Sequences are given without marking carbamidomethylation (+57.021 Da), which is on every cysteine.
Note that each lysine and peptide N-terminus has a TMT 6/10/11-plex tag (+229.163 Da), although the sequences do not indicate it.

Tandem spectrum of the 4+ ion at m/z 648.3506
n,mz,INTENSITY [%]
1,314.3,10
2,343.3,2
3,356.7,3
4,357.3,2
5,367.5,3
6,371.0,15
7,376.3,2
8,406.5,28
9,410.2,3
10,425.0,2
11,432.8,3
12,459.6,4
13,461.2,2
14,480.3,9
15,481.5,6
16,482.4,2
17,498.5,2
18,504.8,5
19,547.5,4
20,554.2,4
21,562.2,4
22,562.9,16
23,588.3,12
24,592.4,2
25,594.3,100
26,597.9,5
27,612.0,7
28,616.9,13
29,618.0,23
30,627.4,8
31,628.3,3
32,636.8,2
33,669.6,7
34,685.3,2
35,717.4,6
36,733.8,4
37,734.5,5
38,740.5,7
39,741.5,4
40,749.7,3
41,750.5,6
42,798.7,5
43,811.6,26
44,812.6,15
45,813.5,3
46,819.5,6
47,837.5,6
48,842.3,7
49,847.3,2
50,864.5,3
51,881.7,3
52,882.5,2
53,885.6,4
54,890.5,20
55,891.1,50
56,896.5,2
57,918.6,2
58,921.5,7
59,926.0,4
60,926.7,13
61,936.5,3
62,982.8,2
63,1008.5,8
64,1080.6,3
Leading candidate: LHFLAPSEEDEMNDKK (99%)
Molecular formula: C106[13C]12H187N24[15N]3O35S; Calculated mass: 2589.3717 Da; Precursor error: +0.6 ppm; Bonds covered: 8 of 15; Protein: Prolyl 3-hydroxylase OGFOD1 (OGFOD1, Q8N543); Residues: 365-380; Order not shown by the fragments: P6-E8, E9-E11, M12-K15
Ion assignments: 594.3 y11 3+ | 406.5 b5 2+ | 811.6 b5 | 618.0 y12 3+ | 890.5 y11 2+ or b6-H2O | 562.9 b8 2+ | 812.6 b5 iso1 | 371.0 b4 2+ | 314.3 b3 2+ | 480.3 b2 | 740.5 b4 | 926.0 y12 2+ | 741.5 b4 iso1 | 749.7 b11 2+ | 376.3 y1 | 343.3 b1

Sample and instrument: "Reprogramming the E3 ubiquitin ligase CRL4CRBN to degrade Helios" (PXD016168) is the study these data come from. Species sampled: Homo sapiens. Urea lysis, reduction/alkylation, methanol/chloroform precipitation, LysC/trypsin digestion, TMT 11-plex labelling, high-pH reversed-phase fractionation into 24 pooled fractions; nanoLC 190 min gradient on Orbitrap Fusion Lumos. Sample details: run type: fraction series; strain: Jurkat; material: cells; health: T-cell acute lymphoblastic leukemia cell line; time: 4 hours; tmt channels: vehicle (DMSO) x3, ALV1 1 µM, ALV2 1 µM; fraction: 13. Enzymatic digestion was performed using trypsin. Instrument = Orbitrap Fusion Lumos; fragmentation = CID. The fragment scans are low resolution (about ±0.5 m/z).